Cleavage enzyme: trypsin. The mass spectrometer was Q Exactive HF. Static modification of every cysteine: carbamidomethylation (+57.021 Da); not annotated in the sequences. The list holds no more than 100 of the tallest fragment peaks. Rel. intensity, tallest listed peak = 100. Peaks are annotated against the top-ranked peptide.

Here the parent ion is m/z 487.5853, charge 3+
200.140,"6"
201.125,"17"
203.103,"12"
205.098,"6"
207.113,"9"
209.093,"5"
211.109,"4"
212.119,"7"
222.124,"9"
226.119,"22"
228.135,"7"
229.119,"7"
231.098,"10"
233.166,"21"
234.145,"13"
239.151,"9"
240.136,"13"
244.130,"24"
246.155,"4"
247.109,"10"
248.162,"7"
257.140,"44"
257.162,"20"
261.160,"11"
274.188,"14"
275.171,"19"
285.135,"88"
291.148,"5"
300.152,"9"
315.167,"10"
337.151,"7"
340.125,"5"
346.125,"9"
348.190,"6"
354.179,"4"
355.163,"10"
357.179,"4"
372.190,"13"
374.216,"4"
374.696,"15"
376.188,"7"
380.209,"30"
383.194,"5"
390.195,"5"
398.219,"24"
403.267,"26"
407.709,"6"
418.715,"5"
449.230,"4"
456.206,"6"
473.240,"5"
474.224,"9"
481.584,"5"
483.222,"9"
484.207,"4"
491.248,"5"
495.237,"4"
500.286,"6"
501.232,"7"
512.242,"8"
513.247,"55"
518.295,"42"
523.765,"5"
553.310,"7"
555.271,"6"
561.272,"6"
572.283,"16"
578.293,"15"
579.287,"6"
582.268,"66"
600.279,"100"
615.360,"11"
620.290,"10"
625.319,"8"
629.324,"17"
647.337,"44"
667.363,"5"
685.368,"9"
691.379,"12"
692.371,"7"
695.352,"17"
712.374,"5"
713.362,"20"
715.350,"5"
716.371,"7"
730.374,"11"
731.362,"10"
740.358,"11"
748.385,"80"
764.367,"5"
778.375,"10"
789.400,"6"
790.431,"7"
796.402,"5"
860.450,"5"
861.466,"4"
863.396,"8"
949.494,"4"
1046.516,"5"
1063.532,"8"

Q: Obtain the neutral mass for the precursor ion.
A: The m/z less the proton mass (1.00728), all multiplied by 3, is 1459.734 Da.

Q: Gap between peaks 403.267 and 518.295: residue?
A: The residue matching the gap of 115.028 is aspartate (D), residue mass 115.027.

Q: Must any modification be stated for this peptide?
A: No, none.

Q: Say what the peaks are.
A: 275.171 = y2 +QK, 403.267 = y3 +K, 518.295 = y4 +D, 647.337 = y5 +E, 748.385 = y6 +T, 374.696 = y6^2+, 861.466 = y7 +L, 1063.532 = y9 +DS, 285.135 = b2 +HF, 398.219 = b3 +I, 513.247 = b4 +D, 600.279 = b5 +S, 713.362 = b6 +L, 407.709 = b7^2+ +T, 257.162 = y2-18, 500.286 = y4-18, 629.324 = y5-18, 315.167 = y5-18^2+, 730.374 = y6-18, 731.362 = y6-17, 380.209 = b3-18, 495.237 = b4-18, 582.268 = b5-18, 695.352 = b6-18, 796.402 = b7-18, 257.140 = a2, 572.283 = a5, 685.368 = a6, 481.584 = p-18^3+, 201.125 = SL internal, 203.103 = TE-28 internal, 229.119 = ID internal, 231.098 = TE internal, 233.166 = FI-28 internal, 244.130 = DK internal, 261.160 = FI internal, 346.125 = TED internal, 372.190 = DKQ internal, 376.188 = FID internal, 474.224 = TEDK internal, 501.232 = EDKQ internal

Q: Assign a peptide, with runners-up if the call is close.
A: HFIDSLTEDKQK
Match probability: 0.99
Alternative assignments: n/a

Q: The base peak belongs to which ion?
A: m/z 600.279 represents b5, namely the first 5 residues (HFIDS), charge 1+.

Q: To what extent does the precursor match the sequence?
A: Against the calculated m/z of 487.5842, the error is +2.3 ppm.

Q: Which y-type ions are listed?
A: y2, y3, y4, y5, y6, y7 and y9.